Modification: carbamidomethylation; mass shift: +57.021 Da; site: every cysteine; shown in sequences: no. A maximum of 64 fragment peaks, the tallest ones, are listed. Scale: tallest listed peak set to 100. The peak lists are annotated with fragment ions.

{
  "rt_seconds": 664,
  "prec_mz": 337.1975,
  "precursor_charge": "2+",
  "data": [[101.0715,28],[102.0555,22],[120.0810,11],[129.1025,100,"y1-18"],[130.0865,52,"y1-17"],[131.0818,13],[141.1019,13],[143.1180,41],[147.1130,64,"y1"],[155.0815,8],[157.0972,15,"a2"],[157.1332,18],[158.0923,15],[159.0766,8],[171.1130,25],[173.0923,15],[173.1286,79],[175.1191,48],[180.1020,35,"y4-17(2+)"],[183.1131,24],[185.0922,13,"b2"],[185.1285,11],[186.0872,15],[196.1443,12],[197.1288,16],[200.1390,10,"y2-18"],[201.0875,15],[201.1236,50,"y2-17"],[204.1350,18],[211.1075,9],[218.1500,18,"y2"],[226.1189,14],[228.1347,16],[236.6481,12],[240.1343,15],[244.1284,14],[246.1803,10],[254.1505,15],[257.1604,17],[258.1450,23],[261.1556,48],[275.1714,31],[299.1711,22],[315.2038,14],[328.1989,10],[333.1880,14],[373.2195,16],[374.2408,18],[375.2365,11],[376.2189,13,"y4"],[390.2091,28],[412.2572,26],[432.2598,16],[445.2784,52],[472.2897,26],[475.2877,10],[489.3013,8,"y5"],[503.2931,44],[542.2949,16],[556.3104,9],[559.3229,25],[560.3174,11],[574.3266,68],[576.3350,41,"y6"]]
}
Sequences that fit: {"PSLSAAK": "98%"}
Modifications: none | Formula: C29H52N8O10 | Explained intensity: 27% | Species: Chlorella vulgaris | Measured neutral mass: 672.380 Da

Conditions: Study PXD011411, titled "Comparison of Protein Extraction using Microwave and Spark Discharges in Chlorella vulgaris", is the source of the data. Species sampled: Chlorella vulgaris. Conditions of this sample: material: whole cells; treatment: spark discharge; extract: pellet; time: directly processed. Protein cleavage by trypsin. Run on Q Exactive, fragmented with HCD.